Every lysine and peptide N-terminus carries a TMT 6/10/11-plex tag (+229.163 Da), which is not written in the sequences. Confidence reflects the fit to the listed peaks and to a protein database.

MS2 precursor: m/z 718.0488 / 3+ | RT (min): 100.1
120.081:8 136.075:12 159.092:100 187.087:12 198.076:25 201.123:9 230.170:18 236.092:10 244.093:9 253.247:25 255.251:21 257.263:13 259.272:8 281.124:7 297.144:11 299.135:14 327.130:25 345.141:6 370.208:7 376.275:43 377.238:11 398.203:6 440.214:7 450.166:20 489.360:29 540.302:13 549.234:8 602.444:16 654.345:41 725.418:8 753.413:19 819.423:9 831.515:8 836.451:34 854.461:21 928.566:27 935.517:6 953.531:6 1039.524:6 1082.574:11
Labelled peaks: 654.345 -> b3; 836.451 -> b5-H2O; 854.461 -> b5; 753.413 -> b4; 230.170 -> cleaved tag; 299.135 -> internal-PSN; 540.302 -> b2; 136.075 -> Y immonium; 1082.574 -> b7; 377.238 -> b1; 120.081 -> F immonium; 725.418 -> a4; 281.124 -> internal-PSN-H2O; 935.517 -> b6-H2O; 953.531 -> b6; 398.203 -> internal-PSNV
Top hit: FYNVTVEELPSNVADLL 90%
Theoretical neutral mass: 2151.1302 Da | Matched intensity: 34% | Stretches of unproven order: E8-L17

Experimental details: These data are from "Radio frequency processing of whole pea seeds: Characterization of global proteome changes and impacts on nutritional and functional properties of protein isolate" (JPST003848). Organism: Lathyrus oleraceus subsp. oleraceus. Sample conditions: material: seed protein isolate. Enzymatic digestion was performed using trypsin. The mass spectrometer was Q Exactive.